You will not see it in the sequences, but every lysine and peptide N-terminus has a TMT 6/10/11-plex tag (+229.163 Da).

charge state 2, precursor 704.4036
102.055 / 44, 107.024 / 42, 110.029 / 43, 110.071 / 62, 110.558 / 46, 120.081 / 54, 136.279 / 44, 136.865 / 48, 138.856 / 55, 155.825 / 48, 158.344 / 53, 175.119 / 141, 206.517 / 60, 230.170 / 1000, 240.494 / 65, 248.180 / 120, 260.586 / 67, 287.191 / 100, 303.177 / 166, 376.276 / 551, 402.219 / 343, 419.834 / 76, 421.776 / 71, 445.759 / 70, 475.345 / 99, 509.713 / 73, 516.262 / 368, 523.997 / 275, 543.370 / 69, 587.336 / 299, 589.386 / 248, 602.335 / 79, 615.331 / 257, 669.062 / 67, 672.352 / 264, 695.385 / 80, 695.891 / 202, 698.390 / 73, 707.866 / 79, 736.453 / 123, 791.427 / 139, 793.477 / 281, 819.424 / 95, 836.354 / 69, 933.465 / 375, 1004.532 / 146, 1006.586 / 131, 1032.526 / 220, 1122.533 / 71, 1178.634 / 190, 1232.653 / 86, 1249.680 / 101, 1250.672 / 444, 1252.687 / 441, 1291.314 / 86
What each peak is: 376.276 (y1), 475.345 (y2), 589.386 (y3), 736.453 (y4), 793.477 (y5), 1006.586 (y7), 287.191 (b1), 402.219 (b2), 516.262 (b3), 615.331 (b4), 672.352 (b5), 819.424 (b6), 933.465 (b7), 1032.526 (b8), 587.336 (a4), 791.427 (a6), 1004.532 (a8), 695.891 (prec-NH3²⁺), 120.081 (imm. F), 230.170 (tag ion)
Assignment: GDNVGFNVK
Confidence: 0.99
Elemental formula: C57[13C]8H104N14[15N]2O18; Intensity explained: 60%; Backbone bonds with an ion: 8 of 8; Specificity: one end was not made by the enzyme; Residues the ladder does not order: none

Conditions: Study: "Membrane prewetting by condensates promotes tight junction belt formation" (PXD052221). Biological source: Canis lupus familiaris. Recorded for this sample: strain: MDCK-II. The digest was prepared with trypsin. MS instrument: Orbitrap Fusion Lumos.